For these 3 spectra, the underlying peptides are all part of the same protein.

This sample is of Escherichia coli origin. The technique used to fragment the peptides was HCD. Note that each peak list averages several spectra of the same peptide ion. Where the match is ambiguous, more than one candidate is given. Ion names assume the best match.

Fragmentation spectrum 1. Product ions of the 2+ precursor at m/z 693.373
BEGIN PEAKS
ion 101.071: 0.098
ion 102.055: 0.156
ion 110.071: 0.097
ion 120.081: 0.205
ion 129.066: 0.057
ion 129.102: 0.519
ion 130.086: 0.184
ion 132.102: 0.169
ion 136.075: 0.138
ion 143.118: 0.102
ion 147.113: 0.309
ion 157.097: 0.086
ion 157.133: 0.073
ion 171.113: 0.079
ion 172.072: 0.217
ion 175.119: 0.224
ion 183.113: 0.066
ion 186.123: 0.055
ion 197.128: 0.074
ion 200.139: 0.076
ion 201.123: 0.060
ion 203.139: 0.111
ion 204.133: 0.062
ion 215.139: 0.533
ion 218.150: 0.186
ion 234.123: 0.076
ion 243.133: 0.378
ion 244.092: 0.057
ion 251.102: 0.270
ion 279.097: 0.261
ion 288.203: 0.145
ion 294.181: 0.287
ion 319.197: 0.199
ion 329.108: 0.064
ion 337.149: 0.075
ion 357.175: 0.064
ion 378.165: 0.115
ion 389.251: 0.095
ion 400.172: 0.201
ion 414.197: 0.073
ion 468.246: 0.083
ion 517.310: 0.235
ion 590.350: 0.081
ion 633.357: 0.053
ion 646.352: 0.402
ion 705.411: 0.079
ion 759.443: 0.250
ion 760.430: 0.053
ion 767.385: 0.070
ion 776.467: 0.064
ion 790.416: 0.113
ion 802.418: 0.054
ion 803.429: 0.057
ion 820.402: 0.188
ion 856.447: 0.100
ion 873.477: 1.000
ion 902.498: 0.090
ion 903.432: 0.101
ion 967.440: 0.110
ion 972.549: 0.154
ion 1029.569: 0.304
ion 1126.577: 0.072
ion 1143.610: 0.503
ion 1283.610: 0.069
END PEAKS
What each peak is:
- y1, 175.12
- y2, 288.20
- y3, 389.25
- y4, 517.31
- y5, 646.35
- y6, 759.44
- y7, 873.48
- y8, 972.55
- y9, 1029.57
- y10, 1143.61
- b2, 243.13
- b3, 357.18
- b4, 414.20
- y7-17, 856.45
- y10-17, 1126.58
- a2, 215.14
- internal GV-28, 129.10
- internal GV, 157.10
- internal NG, 172.07
- internal EN, 244.09
- imm. Q, 101.07
- imm. E, 102.06
Candidate: LENGVNLEQTIR
Estimated probability: 99%

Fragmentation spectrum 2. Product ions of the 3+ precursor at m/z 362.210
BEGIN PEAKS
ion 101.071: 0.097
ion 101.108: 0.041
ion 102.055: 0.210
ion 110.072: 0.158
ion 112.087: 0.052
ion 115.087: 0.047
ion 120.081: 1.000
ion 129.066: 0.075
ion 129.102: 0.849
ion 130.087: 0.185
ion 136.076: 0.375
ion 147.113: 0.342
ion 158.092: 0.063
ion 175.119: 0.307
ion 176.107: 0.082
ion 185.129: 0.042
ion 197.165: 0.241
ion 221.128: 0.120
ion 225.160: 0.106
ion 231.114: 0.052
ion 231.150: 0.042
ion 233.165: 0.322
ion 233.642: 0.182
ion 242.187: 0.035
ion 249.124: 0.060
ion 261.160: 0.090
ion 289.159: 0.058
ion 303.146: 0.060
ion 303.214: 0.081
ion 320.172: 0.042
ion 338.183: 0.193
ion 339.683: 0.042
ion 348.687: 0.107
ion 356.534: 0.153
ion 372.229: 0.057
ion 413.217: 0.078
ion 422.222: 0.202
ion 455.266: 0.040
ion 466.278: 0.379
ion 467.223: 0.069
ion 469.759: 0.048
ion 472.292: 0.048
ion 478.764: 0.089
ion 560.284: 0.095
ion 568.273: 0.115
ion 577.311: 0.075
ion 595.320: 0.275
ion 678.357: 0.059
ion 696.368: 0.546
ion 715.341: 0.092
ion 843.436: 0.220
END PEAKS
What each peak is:
- y1, 147.11
- y2, 303.21
- y3, 466.28
- y3^2+, 233.64
- y4, 595.32
- y5, 696.37
- y5^2+, 348.69
- y6, 843.44
- y6^2+, 422.22
- y7^2+, 478.76
- b2, 242.19
- b7^2+, 469.76
- y1-18, 129.10
- y1-17, 130.09
- y4-18, 577.31
- y4-18^2+, 289.16
- y5-18, 678.36
- y5-18^2+, 339.68
- y6-18^2+, 413.22
- b2-17, 225.16
- b3-17, 372.23
- b4-18, 472.29
- a1, 101.11
- parent-17^3+, 356.53
- internal FT-28, 221.13
- internal FT-18, 231.11
- internal IF-28, 233.17
- internal FT, 249.12
- internal IF, 261.16
- internal YR, 320.17
- imm. E, 102.06
- imm. R-17, 112.09
- imm. F, 120.08
- imm. Y, 136.08
Candidate: KIFTEYRK
Estimated probability: 99%

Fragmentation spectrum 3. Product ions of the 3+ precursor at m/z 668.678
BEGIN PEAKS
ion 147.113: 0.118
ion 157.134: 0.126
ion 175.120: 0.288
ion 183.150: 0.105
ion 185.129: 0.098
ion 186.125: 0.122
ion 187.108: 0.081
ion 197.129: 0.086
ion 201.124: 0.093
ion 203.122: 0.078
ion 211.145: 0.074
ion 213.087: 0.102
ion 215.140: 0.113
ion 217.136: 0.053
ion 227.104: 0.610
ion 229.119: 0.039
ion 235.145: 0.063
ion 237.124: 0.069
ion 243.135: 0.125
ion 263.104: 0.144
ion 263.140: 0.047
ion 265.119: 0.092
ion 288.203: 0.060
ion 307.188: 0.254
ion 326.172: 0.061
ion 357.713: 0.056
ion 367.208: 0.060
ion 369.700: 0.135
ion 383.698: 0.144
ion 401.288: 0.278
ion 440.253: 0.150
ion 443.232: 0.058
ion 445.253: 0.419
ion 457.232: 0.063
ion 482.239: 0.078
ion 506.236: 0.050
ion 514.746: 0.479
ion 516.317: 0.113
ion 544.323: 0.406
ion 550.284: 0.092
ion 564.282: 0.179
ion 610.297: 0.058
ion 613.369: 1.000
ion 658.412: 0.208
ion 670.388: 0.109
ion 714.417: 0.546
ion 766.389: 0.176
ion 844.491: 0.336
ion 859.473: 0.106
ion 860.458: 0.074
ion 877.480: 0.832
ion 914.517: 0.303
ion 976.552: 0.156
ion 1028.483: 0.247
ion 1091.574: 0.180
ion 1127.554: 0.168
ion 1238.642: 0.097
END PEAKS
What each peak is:
- y1, 175.12
- y2, 288.20
- y3, 401.29
- y4, 516.32
- y5, 613.37
- y5^2+, 307.19
- y6, 714.42
- y6^2+, 357.71
- y7, 877.48
- y8, 976.55
- y9, 1091.57
- y10, 1238.64
- b3, 367.21
- b4, 482.24
- b5, 610.30
- b7, 766.39
- b7^2+, 383.70
- b8^2+, 457.23
- b9, 1028.48
- b9^2+, 514.75
- b10, 1127.55
- b10^2+, 564.28
- y7-18, 859.47
- y7-17, 860.46
- b9-17^2+, 506.24
- internal DI-28, 201.12
- internal PD, 213.09
- internal DI, 229.12
- internal VY-28, 235.15
- internal YT-28, 237.12
- internal FD, 263.10
- internal VY, 263.14
- internal YT, 265.12
- internal PDI, 326.17
Candidate: KTHN[Deamidated]QGVFDVYTPDILR
Estimated probability: 99%

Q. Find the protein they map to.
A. Formate acetyltransferase 1 (pflB, P09373).

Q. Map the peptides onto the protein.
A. KIFTEYRK (136-143), KTHNQGVFDVYTPDILR (143-159), LENGVNLEQTIR (208-219).

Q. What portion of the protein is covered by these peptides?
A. The coverage comes to 36 of 760 residues, or 5%.